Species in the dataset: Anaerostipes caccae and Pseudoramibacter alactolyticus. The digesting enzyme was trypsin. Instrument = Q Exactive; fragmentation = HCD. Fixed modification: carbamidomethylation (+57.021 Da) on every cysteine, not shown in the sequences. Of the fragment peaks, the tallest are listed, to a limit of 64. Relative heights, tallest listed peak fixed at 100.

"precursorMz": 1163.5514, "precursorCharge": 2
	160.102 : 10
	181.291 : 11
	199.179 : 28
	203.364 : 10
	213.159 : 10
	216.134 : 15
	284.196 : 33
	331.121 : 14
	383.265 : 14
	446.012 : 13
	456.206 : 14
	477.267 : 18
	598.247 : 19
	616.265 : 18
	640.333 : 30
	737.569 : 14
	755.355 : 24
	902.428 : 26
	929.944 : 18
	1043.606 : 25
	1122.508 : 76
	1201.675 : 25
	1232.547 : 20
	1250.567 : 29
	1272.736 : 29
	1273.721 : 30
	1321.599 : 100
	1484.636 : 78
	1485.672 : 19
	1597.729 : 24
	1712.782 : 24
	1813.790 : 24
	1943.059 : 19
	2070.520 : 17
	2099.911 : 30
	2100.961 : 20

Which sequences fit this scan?
IIGDNTDLYAQGYFDYDSKK, 0.99

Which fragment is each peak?
a2 199.179, SK internal 216.134, b3 284.196, DNT internal 331.121, y4 477.267, y5 640.333, y6 755.355, y7 902.428, y9 1122.508, y10-H2O 1232.547, y10 1250.567, y11 1321.599, y13 1597.729, y14 1712.782, y18 2099.911

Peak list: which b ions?
b3.

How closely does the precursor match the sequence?
The error is +3.5 ppm relative to the theoretical m/z of 1163.5473.

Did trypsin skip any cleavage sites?
1 skipped, after K19.

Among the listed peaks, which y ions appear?
y4, y5, y6, y7, y9, y10, y11, y13, y14 and y18.